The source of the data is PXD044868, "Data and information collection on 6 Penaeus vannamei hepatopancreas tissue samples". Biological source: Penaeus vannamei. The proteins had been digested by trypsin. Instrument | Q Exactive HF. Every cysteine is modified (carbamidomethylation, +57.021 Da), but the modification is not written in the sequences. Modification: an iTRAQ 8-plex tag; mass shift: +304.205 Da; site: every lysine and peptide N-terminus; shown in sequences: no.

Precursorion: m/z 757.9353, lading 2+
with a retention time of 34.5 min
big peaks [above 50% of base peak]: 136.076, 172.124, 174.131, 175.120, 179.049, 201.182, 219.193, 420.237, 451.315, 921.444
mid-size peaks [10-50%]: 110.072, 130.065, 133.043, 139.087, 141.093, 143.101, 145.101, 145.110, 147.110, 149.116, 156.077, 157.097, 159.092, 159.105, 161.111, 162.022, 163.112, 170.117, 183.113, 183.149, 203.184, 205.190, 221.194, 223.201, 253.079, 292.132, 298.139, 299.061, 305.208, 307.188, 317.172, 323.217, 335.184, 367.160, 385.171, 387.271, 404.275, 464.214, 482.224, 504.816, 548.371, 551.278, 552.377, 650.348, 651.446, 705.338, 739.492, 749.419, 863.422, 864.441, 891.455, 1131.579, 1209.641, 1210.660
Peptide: DMVVDVTK
Posterior probability: 85%
Alternatives: none of these - 15%
Modifications: only the fixed ones
Elemental formula: C52[13C]14H115N15[15N]2O20S
Monoisotopic mass: 1513.8635 Da
Explained intensity: 13%
Measured neutral mass: 1513.856 Da
Peptide ends: one end was not made by the enzyme
Order taken from the database: none
Fragment assignments: b1 420.237 | y1 451.315 | b2 551.278 | y2 552.377 | b3 650.348 | y3 651.446 | b4 749.419 | b5 864.441